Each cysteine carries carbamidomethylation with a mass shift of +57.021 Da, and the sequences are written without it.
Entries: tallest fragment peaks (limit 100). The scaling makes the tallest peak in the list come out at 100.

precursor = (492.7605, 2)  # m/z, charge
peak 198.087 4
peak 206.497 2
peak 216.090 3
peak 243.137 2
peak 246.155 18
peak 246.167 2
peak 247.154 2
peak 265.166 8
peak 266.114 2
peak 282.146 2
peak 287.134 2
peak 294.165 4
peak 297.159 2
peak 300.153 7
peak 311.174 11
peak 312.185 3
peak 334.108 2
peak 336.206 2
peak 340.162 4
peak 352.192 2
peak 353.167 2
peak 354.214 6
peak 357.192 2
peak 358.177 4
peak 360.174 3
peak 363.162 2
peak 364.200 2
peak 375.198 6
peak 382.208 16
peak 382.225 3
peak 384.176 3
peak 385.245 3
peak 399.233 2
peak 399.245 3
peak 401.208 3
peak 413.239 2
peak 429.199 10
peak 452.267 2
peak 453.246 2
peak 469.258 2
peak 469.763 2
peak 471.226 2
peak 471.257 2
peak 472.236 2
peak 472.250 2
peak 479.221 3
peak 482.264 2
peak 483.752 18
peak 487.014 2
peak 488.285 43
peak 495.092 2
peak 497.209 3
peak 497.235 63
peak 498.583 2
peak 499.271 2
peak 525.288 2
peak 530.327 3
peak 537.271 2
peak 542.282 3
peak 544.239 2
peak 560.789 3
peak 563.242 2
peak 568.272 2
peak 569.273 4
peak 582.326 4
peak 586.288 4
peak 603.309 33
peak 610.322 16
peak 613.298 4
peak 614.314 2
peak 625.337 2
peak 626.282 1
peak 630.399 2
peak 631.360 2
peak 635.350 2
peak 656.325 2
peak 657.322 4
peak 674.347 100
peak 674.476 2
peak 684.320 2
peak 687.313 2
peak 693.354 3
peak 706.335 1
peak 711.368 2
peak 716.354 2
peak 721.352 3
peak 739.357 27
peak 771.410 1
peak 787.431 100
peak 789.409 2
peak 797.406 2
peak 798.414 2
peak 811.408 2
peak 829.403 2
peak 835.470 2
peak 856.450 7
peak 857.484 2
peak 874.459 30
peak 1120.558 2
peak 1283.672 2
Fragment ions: y2+ (246.155), y3+ (375.198), y4+ (488.285), y5+ (603.309), y6+ (674.347), y7+ (787.431), y8+ (856.450), b2+ (198.087), b3+ (311.174), b4+ (382.208), b5+ (497.235), b6+ (610.322), b7+ (739.357), y3-H2O+ (357.192), y4-NH3+ (471.257), y5-NH3+ (586.288), y6-NH3+ (657.322), b4-H2O+ (364.200), b5-H2O+ (479.221), b7-H2O+ (721.352), a4+ (354.214), a6+ (582.326), a7+ (711.368), prec-H2O++ (483.752), int(LAD) (300.153), int(LADI) (413.239), int(ADIE) (429.199)
Suggested sequence: QS(-18.01)LADIEAR
P(correct): 75%
Observed mass: 983.506 Da

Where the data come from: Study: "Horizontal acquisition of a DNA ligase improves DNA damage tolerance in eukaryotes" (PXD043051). The analysed material came from Adineta vaga. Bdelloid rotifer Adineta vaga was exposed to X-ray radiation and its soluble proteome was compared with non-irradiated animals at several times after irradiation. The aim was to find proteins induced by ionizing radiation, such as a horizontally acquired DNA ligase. The sample: material: whole animal soluble protein extract. The proteins were cleaved with trypsin. The measurements were made on timsTOF Pro.